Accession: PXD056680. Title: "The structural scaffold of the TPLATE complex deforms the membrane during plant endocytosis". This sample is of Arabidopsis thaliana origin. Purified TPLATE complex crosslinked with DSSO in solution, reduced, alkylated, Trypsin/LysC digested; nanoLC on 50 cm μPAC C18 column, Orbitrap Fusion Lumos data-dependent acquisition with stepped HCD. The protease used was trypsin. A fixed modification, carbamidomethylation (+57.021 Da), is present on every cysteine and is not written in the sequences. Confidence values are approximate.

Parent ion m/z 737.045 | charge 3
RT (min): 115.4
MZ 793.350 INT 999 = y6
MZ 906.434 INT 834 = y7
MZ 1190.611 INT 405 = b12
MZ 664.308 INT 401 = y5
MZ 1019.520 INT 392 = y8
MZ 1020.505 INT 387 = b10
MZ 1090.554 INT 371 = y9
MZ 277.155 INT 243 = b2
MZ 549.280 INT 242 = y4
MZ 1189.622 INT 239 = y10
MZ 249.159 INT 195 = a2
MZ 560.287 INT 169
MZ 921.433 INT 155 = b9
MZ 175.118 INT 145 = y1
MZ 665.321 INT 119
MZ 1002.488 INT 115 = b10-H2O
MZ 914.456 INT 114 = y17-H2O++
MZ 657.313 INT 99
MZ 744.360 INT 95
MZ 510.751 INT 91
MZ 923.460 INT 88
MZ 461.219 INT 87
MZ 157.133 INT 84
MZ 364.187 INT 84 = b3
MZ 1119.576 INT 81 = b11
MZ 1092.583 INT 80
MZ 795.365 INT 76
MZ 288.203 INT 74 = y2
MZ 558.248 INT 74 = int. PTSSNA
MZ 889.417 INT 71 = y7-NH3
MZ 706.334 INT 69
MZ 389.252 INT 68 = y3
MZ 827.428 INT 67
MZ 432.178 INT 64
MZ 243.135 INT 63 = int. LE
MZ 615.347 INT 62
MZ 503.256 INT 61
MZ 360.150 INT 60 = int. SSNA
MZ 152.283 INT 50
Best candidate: LYSPTSSNAVVAILEDCTIR [confident]
Share of listed intensity explained: 81%
Backbone bonds with an ion: 13 of 19
Neutral mass: 2208.113 Da
Specificity: one end was not made by the enzyme
Order not shown by the fragments: L1-Y2, P4-A9